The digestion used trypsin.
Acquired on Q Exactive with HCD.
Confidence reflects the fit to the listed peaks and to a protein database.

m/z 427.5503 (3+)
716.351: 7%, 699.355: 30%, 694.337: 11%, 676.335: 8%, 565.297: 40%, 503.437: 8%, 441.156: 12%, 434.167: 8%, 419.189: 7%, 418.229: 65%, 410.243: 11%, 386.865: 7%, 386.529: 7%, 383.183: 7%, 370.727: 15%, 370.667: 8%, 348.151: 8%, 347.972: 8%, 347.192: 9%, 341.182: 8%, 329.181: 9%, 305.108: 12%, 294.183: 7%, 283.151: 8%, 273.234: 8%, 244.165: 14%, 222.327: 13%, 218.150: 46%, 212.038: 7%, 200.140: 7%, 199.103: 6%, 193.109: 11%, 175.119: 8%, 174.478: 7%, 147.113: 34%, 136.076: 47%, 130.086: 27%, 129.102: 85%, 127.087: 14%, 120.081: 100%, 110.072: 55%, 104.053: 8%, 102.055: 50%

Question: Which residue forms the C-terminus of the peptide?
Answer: The residue is lysine (K).

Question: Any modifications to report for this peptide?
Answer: Nope.

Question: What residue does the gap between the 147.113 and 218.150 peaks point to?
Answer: The spacing of 71.037 matches alanine (A), whose residue mass is 71.037.

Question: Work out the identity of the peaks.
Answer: 147.113 (y(1)), 218.150 (y(2)), 347.192 (y(3)), 418.229 (y(4)), 565.297 (y(5)), 283.151 (y(5)^2), 694.337 (y(6)), 716.351 (b(6)), 129.102 (y(1)-18), 130.086 (y(1)-17), 200.140 (y(2)-18), 329.181 (y(3)-18), 676.335 (y(6)-18), 419.189 (internal-FAEA), 102.055 (immonium E), 120.081 (immonium F)

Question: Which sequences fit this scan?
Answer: VKETEEFAEAK
Assignment confidence: 0.99

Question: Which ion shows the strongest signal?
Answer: You are looking at immonium F at m/z 120.081, which corresponds to the immonium ion of phenylalanine.

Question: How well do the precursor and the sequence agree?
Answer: That is an error of -0.4 ppm, since the calculated m/z is 427.5505.

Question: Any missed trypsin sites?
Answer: n = 1; after K2.